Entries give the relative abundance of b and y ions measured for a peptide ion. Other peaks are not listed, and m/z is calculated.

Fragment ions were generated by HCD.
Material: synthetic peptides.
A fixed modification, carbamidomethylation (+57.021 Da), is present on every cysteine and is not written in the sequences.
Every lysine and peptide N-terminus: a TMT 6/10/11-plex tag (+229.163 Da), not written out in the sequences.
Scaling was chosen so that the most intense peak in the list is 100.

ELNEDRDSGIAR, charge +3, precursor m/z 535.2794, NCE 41
175.119/100(y1) 246.156/15(y2) 359.213/47(b1) 387.714/53(y7++) 416.262/26(y4) 445.228/42(y8++) 472.297/34(b2) 493.759/8(b6++)
503.294/72(y5) 509.749/4(y9++) 551.272/13(b7++) 566.771/4(y10++) 586.340/42(b3) 594.788/4(b8++) 618.321/40(y6) 623.299/71(b9++)
679.841/20(b10++) 715.382/33(b4) 830.409/30(b5) 1245.591/7(b9)

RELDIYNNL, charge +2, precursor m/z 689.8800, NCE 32
132.102/3(y1) 246.145/19(y2) 360.188/9(y3) 372.216/100(b4++) 386.271/5(b1) 428.758/20(b5++) 510.290/32(b6++) 515.314/5(b2)
523.251/4(y4) 567.311/85(b7++) 624.333/97(b8++) 628.398/4(b3) 636.335/3(y5) 743.425/34(b4) 856.509/12(b5) 1019.572/12(b6)
1133.615/13(b7) 1247.658/3(b8)

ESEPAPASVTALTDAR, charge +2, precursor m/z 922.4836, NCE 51
175.119/57(y1) 246.156/100(y2) 359.213/66(b1) 361.183/4(y3) 446.245/36(b2) 462.231/1(y4) 575.287/44(b3) 646.352/2(y6)
672.340/19(b4) 743.377/32(b5) 747.400/1(y7) 911.467/2(b7) 998.499/2(b8)

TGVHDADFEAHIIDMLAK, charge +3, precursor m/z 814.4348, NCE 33
312.687/1(b4++) 331.218/3(b1) 346.222/2(y4++) 370.200/4(b5++) 376.276/27(y1) 388.239/2(b2) 405.719/3(b6++) 447.313/42(y2)
463.232/25(b7++) 487.308/8(b3) 536.767/10(b8++) 560.397/25(y3) 585.349/12(y8++) 601.288/41(b9++) 620.868/5(y9++) 624.367/6(b4)
636.807/60(b10++) 691.437/28(y4) 705.336/100(b11++) 739.394/15(b5) 758.923/6(y11++) 761.878/37(b12++) 806.464/51(y5) 810.431/3(b6)
818.420/14(b13++) 851.955/2(y13++) 875.934/39(b14++) 909.469/2(y14++) 919.548/89(y6) 925.458/19(b7) 941.454/8(b15++) 977.998/3(y15++)
997.996/6(b16++) 1032.632/30(y7) 1072.526/3(b8) 1169.691/7(y8) 1201.569/18(b9) 1240.729/3(y9) 1272.606/44(b10) 1409.665/2(b11)